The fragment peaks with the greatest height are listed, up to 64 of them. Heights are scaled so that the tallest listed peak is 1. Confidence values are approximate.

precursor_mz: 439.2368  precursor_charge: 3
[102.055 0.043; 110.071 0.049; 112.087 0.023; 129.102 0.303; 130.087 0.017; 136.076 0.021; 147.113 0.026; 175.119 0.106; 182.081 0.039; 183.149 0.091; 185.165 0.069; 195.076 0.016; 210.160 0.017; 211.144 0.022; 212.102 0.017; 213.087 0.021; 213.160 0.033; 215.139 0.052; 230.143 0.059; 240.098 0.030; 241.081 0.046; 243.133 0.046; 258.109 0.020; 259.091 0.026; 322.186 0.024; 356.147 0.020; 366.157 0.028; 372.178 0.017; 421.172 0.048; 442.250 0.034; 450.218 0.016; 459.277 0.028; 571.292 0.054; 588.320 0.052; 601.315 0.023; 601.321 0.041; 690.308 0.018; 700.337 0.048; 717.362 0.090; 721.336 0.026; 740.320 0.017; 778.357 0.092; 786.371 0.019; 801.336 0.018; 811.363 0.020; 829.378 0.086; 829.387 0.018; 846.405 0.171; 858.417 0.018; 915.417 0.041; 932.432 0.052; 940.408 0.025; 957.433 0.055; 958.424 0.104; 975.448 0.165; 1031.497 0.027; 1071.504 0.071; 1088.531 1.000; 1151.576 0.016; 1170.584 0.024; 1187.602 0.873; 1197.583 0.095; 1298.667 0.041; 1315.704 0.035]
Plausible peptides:
- KVLEEEEQRR	very strong
PTMs: none | Chemical formula: C54H94N18O20 | Monoisotopic mass: 1314.6892 Da | Precursor mass error: -0.5 ppm | Share of listed intensity explained: 71% | Bonds covered: 8 of 9 | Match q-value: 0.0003 | Neutral mass: 1314.689 Da | Stretches of unproven order: Q8-R9
Ion assignments: {"102.055": "imm. E", "112.087": "imm. R-NH3", "175.119": "y1", "185.165": "int(VL-CO)", "210.160": "b2-H2O", "211.144": "b2-NH3", "213.160": "int(VL)", "215.139": "int(LE-CO)", "230.143": "y3 2+", "240.098": "int(EQ-H2O)", "241.081": "int(EE-H2O)", "243.133": "int(LE)", "258.109": "int(EQ)", "259.091": "int(EE)", "372.178": "int(LEE)", "442.250": "y3-NH3", "459.277": "y3", "571.292": "b9 2+", "588.320": "y4", "700.337": "y5-NH3", "717.362": "y5", "829.378": "y6-NH3", "846.405": "y6", "957.433": "y7-H2O", "958.424": "y7-NH3", "975.448": "y7", "1071.504": "y8-NH3", "1088.531": "y8", "1187.602": "y9"}

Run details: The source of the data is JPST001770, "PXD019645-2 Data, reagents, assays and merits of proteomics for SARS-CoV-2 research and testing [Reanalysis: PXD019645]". Cleaved with trypsin. Acquired on Orbitrap Fusion Lumos.